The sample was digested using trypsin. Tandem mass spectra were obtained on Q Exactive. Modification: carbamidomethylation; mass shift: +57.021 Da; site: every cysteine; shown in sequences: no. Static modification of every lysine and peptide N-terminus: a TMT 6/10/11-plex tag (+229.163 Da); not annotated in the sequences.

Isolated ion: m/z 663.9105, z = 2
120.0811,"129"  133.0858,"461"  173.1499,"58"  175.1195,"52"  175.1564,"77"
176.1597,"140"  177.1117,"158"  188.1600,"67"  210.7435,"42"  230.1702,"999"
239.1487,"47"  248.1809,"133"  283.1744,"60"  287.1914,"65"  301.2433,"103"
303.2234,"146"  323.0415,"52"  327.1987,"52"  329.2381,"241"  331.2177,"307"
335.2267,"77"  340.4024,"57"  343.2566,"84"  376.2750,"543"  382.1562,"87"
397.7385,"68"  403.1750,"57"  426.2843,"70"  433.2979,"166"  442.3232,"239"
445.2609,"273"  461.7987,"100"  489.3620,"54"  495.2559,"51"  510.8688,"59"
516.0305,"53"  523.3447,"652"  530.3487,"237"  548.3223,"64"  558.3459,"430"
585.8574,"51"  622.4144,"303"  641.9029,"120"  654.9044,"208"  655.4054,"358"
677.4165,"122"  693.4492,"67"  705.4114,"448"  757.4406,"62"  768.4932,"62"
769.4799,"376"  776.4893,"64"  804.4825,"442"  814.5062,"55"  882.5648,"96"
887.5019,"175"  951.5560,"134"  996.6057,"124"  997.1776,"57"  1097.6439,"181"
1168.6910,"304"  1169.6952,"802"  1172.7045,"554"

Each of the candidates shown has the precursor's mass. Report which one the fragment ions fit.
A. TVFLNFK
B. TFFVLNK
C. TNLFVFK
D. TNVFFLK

Candidate C.

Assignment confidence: highly likely
Other possibilities: TNIFVFK [less likely]
Interpreted peaks for the leading candidate: 120.0811 [immonium F]; 230.1702 [whole tag]; 303.2234 [a1]; 331.2177 [b1]; 376.2750 [y1]; 445.2609 [b2]; 523.3447 [y2]; 530.3487 [a3]; 558.3459 [b3]; 622.4144 [y3]; 654.9044 [p-H2O++]; 655.4054 [p-NH3++]; 677.4165 [a4]; 705.4114 [b4]; 769.4799 [y4]; 776.4893 [a5]; 804.4825 [b5]; 882.5648 [y5]; 951.5560 [b6]; 996.6057 [y6]